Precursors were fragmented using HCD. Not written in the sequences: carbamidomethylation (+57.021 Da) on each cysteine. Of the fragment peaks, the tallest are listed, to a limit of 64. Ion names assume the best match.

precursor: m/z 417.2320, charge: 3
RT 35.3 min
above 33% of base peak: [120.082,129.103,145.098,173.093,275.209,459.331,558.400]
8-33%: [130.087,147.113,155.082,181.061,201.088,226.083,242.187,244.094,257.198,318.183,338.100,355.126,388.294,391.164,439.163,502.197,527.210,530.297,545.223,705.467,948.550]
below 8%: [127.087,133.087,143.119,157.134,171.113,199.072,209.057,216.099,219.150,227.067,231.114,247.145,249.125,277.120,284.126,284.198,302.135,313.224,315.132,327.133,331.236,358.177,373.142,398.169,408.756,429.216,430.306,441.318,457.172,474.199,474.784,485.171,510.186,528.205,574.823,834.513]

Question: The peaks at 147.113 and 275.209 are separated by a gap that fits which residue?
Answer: That is a gap of 128.096, so it matches lysine (K) (residue mass 128.095).

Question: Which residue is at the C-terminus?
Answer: Lysine, written K.

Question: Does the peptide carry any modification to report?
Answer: No.

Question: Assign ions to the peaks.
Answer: 147.113 [y1 +K]; 275.209 [y2 +K]; 388.294 [y3 +L]; 459.331 [y4 +A]; 558.400 [y5 +V]; 705.467 [y6 +F]; 834.513 [y7 +E]; 948.550 [y8 +N]; 474.784 [y8++]; 574.823 [y10++ +AE]; 173.093 [b2 +TA]; 302.135 [b3 +E]; 545.223 [b5 +NE]; 129.103 [y1-H2O]; 130.087 [y1-NH3]; 257.198 [y2-H2O]; 441.318 [y4-H2O]; 408.756 [y7-H2O++]; 530.297 [y9-H2O++]; 155.082 [b2-H2O]; 284.126 [b3-H2O]; 398.169 [b4-H2O]; 527.210 [b5-H2O]; 145.098 [a2]; 143.119 [internal VA-CO]; 171.113 [internal VA]; 201.088 [internal AE]; 216.099 [internal EN-CO]; 219.150 [internal FV-CO]; 226.083 [internal EN-H2O]; 242.187 [internal LK]; 244.094 [internal EN]; 247.145 [internal FV]; 249.125 [internal EF-CO]; 277.120 [internal EF]; 284.198 [internal VAL]; 313.224 [internal ALK]; 315.132 [internal AEN]; 318.183 [internal FVA]; 391.164 [internal NEF]; 120.082 [imm(F)]

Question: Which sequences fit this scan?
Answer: TAENEFVALKK
Confidence: 99%

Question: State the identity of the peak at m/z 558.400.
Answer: The m/z 558.400 peak is y5, meaning the last 5 residues (VALKK), charge 1+.

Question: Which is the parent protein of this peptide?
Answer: Keratin, type II cuticular Hb3 (KRT83, P78385), residues 208 to 218; number of other genes with the same peptide: 3.

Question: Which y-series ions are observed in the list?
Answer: y1, y2, y3, y4, y5, y6, y7, y8 and y10.

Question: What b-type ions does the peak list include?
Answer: b2, b3 and b5.